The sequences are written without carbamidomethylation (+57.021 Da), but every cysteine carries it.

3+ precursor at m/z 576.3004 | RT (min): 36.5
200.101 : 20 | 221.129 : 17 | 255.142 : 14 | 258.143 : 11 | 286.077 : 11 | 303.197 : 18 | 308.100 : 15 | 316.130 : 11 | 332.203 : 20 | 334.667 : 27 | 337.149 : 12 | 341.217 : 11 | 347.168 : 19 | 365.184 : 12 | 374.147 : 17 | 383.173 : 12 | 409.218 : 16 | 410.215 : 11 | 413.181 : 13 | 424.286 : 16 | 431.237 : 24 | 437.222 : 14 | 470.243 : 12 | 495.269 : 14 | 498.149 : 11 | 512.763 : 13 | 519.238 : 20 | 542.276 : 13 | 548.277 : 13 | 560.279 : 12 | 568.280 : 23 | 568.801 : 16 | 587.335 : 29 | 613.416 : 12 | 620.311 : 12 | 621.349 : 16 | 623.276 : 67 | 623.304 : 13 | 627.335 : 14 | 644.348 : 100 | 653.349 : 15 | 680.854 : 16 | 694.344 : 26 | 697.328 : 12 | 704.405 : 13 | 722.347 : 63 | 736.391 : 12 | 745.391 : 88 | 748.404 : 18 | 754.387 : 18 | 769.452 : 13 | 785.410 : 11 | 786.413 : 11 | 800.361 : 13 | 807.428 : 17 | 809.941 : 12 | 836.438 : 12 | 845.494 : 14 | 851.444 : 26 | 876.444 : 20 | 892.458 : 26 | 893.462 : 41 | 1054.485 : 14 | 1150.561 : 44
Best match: HEALDGVLFTGGVQAGR - highly likely, 90%
Mods: none
Elemental formula: C75H119N23O24
Calculated monoisotopic mass: 1725.8798 Da
Mass error: -0.3 ppm
Explained intensity: 34%
Cleavages seen: 7 of 16
From protein: N-succinylglutamate 5-semialdehyde dehydrogenase 1 (astD1, Q9AAL5)
Neutral mass: 1725.879 Da
Ion assignments:
ion	m/z
y4	431.237
y6	587.335
y7	644.348
y8	745.391
y9	892.458
b6	623.276
b7	722.347
b10++	542.276
y16-H2O++	786.413
b8-H2O++	409.218

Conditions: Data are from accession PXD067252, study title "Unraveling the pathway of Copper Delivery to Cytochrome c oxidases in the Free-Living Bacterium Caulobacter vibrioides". Biological source: Caulobacter vibrioides NA1000. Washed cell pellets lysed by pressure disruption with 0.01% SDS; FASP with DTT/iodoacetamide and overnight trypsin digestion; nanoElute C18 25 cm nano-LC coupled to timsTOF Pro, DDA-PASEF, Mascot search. Experimental condition: strain: NA1000; material: whole cells. Cleavage enzyme: trypsin. Data were collected on timsTOF Pro.